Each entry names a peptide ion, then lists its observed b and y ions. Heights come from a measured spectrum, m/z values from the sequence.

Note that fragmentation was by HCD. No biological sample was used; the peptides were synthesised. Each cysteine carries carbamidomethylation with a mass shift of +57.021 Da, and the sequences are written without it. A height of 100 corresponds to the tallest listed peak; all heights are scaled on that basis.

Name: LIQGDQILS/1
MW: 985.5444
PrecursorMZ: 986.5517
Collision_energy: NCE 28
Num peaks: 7
227.1754 19 b2
355.2340 34 b3
527.2824 48 b5
655.3409 85 b6
760.3835 15 y7
768.4250 100 b7
881.5091 17 b8

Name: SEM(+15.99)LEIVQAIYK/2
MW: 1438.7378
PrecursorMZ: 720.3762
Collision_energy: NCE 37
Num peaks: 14
147.1128 36 y1
217.0819 60 b2
310.1761 100 y2
364.1173 94 b3
423.2602 34 y3
477.2014 13 b4
494.2973 45 y4
606.2440 14 b5
622.3559 43 y5
719.3280 5 b6
721.4243 66 y6
834.5084 54 y7
963.5510 52 y8
1076.6350 30 y9

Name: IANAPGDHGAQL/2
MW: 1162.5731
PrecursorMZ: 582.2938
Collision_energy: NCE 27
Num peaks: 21
132.1019 1 y1
185.1284 20 b2
260.1605 3 y2
299.1714 34 b3
370.2085 23 b4
397.6932 15 y8^2+
433.2118 2 y9^2+
452.7172 1 b10^2+
490.2332 5 y10^2+
516.7465 6 b11^2+
525.2780 4 y5
525.7518 4 y11^2+
640.3049 1 y6
697.3264 5 y7
776.3686 5 b8
794.3792 100 y8
865.4163 17 y9
904.4272 4 b10
979.4592 28 y10
1032.4857 2 b11
1050.4963 13 y11

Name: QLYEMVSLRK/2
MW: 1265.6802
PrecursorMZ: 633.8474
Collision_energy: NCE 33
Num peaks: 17
147.1128 7 y1
242.1499 28 b2
303.2139 6 y2
367.2231 4 y6^2+
405.2133 11 b3
416.2980 5 y3
431.7444 6 y7^2+
503.3300 49 y4
513.2761 13 y8^2+
534.2559 4 b4
560.7946 27 b9^2+
569.8181 5 y9^2+
602.3984 44 y5
733.4389 59 y6
862.4815 54 y7
1025.5448 100 y8
1138.6289 8 y9

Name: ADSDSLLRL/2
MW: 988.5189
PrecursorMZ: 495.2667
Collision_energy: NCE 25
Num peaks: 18
132.1019 5 y1
187.0713 53 b2
274.1034 11 b3
288.2030 24 y2
389.1303 10 b4
401.2871 35 y3
402.2347 7 y7^2+
429.7194 9 b8^2+
459.7482 6 y8^2+
476.1623 5 b5
514.3712 23 y4
589.2464 5 b6
601.4032 59 y5
702.3304 2 b7
716.4301 31 y6
803.4622 100 y7
858.4316 5 b8
918.4891 16 y8

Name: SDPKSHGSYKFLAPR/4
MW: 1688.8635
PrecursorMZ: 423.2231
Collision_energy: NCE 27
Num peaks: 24
175.1190 4 y1
203.0663 24 b2
228.6501 1 y4^2+
272.1717 13 y2
302.1843 4 y5^2+
326.6561 1 b6^2+
343.2088 29 y3
366.2318 3 y6^2+
412.1999 2 b11^3+
421.5595 2 y11^3+
447.7634 2 y7^2+
456.2929 33 y4
464.2578 9 y12^3+
491.2794 6 y8^2+
496.6088 100 y13^3+
519.7902 10 y9^2+
534.9511 2 y14^3+
544.2620 3 b10^2+
588.3196 7 y10^2+
603.3613 26 y5
631.8356 26 y11^2+
695.8831 11 y12^2+
731.4563 2 y6
1038.5731 2 y9

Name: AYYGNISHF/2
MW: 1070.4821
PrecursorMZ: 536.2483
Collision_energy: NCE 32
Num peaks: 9
166.0863 35 y1
235.1077 40 b2
303.1452 68 y2
390.1772 52 y3
419.1981 6 y7^2+
503.2613 7 y4
617.3042 18 y5
674.3256 90 y6
837.3890 100 y7

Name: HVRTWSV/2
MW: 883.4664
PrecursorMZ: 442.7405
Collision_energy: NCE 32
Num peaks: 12
118.0863 18 y1
205.1183 21 y2
237.1346 21 b2
247.6453 7 b4^2+
340.6850 22 b5^2+
384.2010 31 b6^2+
391.1976 2 y3
494.2834 9 b4
648.3464 77 y5
680.3627 17 b5
747.4148 100 y6
767.3947 12 b6

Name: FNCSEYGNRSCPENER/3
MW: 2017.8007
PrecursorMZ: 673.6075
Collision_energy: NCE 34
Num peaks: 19
175.1190 27 y1
262.1186 34 b2
304.1616 2 y2
322.6536 3 y5^2+
418.2045 15 y3
422.1493 7 b3
524.2355 6 y8^2+
547.2471 4 y4
581.2569 7 y9^2+
609.7676 51 y10^2+
644.2998 27 y5
691.2993 84 y11^2+
755.8206 48 y12^2+
799.3366 91 y13^2+
804.3305 10 y6
858.3305 2 b14^2+
879.3519 100 y14^2+
891.3625 14 y7
936.3734 29 y15^2+

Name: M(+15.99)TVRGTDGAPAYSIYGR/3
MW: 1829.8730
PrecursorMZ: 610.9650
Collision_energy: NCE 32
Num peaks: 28
175.1190 14 y1
232.1404 8 y2
249.0903 3 b2
379.6952 3 y6^2+
389.1816 3 b7^2+
395.2037 35 y3
417.6924 18 b8^2+
453.2109 9 b9^2+
463.7402 72 y8^2+
499.2587 2 y9^2+
501.7373 12 b10^2+
504.2599 3 b4
508.2878 26 y4
537.2559 3 b11^2+
595.3198 85 y5
662.3290 3 b6
742.3680 4 y14^2+
758.3832 100 y6
777.3560 13 b7
791.9023 2 y15^2+
800.3772 1 b15^2+
829.4203 59 y7
834.3774 34 b8
842.4261 12 y16^2+
905.4146 94 b9
926.4730 63 y8
1073.5044 11 b11
1236.5677 1 b12

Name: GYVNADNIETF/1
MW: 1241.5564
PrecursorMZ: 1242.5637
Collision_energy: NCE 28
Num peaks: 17
166.0863 5 y1
221.0921 22 b2
267.1339 7 y2
320.1605 23 b3
396.1765 12 y3
434.2034 15 b4
505.2405 37 b5
509.2606 2 y4
620.2675 33 b6
734.3104 39 b7
738.3304 3 y6
809.3676 3 y7
847.3945 100 b8
923.4105 7 y8
976.4371 23 b9
1022.4789 2 y9
1077.4847 13 b10

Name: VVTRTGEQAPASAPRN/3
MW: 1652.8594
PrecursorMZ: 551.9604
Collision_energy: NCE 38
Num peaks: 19
133.0608 3 y1
199.1441 16 b2
356.6905 36 y7^2+
372.2060 3 b7^2+
386.2146 18 y3
436.2352 3 b8^2+
456.2929 4 b4
457.2518 11 y4
471.7538 3 b9^2+
544.2838 53 y5
614.3621 2 b6
615.3209 47 y6
712.3737 100 y7
728.3686 17 y14^2+
743.4046 36 b7
777.9028 5 y15^2+
783.4108 7 y8
871.4632 29 b8
942.5003 23 b9